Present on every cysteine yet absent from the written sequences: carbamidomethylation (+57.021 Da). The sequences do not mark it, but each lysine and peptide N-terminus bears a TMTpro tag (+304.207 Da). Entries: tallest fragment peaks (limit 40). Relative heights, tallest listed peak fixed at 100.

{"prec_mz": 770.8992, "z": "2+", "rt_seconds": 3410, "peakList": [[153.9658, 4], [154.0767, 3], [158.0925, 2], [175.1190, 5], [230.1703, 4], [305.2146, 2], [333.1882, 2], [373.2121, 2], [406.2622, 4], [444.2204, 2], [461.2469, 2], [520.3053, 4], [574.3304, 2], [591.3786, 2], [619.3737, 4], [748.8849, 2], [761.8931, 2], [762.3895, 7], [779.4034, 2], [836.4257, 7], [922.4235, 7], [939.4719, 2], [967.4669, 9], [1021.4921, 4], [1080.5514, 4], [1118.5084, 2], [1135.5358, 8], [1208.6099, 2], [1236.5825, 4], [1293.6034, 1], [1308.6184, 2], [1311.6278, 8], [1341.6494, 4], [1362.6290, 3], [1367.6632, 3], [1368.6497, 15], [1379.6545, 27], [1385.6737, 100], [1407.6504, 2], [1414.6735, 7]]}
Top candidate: TNVCGMIQGTR (99%)
Formula: C56[13C]7H110N18[15N]2O20S2
Monoisotopic mass: 1539.7822 Da
Mass error: +1.1 ppm
Cleavages seen: 9 of 10
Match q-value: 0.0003
Order not shown by the fragments: G9-T10
Fragment matches:
158.09 → y1-NH3
175.12 → y1
305.21 → intact tag
333.19 → y3
406.26 → b1
444.22 → y4-NH3
461.25 → y4
520.31 → b2
574.33 → y5
591.38 → a3
619.37 → b3
761.89 → prec-H2O++
762.39 → y7
779.40 → b4
836.43 → b5
922.42 → y8
939.47 → a6
967.47 → b6
1021.49 → y9
1080.55 → b7
1118.51 → y10-NH3
1135.54 → y10
1208.61 → b8

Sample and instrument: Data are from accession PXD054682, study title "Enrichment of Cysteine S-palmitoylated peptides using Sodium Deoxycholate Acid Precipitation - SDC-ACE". Species in the dataset: Acyrthosiphon pisum and Mus musculus. The enzyme used for digestion was trypsin. Frag. method: HCD.